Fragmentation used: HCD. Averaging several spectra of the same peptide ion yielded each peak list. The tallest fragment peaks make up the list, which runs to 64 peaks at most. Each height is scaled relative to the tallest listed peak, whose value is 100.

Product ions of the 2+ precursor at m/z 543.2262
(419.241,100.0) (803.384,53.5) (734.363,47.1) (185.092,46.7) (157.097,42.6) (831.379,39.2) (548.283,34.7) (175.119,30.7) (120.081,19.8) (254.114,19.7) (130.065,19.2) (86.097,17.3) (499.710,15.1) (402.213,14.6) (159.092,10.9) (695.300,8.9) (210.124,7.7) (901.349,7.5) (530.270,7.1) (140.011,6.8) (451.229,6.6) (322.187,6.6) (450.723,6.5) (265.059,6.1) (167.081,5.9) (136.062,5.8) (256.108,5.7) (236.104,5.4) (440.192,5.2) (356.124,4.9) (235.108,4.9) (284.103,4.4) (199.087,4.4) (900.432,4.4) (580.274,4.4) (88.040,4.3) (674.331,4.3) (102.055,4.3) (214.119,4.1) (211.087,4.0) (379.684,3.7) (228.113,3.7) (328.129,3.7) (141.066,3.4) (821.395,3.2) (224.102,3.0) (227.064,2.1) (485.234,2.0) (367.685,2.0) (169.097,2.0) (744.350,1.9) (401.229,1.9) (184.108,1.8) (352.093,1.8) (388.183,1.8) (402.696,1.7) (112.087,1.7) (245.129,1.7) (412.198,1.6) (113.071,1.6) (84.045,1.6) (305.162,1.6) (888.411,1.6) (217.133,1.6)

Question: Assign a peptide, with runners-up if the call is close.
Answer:
- SPS[Phospho]WEPFR	confident, 98%

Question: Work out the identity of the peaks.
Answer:
84.05	imm. E-18
102.06	imm. E
112.09	imm. R-17
120.08	imm. F
157.10	a2
159.09	imm. W
167.08	b2-18
175.12	y1
185.09	b2
217.13	internal PF-28
245.13	internal PF
254.11	b3-98
265.06	internal PS[Phospho]
305.16	y2-17
322.19	y2
352.09	b3
367.69	y5^2+
401.23	y3-18
402.21	y3-17
419.24	y3
440.19	b4-98
450.72	y7-98^2+
451.23	y7-98^2+ M+1
499.71	y7^2+
530.27	y4-18
548.28	y4
734.36	y5
803.38	y6-98
900.43	y7-98

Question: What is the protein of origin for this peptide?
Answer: Heat shock protein beta-1 (Hspb1, P14602), residues 13 to 20.